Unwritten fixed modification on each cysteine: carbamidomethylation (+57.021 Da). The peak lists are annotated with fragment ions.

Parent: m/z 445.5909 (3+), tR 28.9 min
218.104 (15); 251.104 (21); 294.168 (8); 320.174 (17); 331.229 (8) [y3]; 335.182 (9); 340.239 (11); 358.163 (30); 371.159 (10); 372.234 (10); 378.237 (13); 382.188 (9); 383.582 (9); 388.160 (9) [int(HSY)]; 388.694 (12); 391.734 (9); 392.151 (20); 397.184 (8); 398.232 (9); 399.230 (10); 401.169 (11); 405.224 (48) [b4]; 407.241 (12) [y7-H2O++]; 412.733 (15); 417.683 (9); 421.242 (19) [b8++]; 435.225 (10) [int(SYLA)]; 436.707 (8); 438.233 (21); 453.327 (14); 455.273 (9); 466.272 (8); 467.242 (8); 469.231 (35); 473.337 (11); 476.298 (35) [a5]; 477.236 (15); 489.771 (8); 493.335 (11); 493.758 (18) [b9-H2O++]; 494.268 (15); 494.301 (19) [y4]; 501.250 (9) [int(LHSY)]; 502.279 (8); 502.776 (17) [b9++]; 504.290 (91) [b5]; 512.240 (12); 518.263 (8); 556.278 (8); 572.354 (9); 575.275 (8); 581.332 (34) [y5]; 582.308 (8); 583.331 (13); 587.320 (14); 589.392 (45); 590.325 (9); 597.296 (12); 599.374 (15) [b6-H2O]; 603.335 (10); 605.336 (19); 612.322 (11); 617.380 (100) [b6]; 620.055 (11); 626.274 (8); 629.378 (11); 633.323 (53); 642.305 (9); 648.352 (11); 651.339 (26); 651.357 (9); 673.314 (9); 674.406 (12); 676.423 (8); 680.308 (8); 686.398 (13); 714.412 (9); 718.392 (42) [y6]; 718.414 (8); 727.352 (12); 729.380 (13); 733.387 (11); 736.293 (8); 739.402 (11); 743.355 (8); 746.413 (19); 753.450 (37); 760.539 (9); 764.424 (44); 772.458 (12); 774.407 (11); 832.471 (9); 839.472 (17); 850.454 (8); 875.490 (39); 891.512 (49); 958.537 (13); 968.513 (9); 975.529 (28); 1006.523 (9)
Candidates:
- HGPLVLHSYLAK (good)
Modifications: none; Chemical formula: C63H99N17O15; Calculated mass: 1333.7507 Da; Mass error: +0.2 ppm; Share of listed intensity explained: 29%; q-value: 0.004; Order not fixed by the main ion series: H1-L4, L10-K12

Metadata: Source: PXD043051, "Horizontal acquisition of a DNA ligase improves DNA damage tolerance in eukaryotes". Species of origin: Adineta vaga. Sample details: material: whole animal soluble protein extract. The protein sample was treated with trypsin for digestion. Analysis was carried out on timsTOF Pro.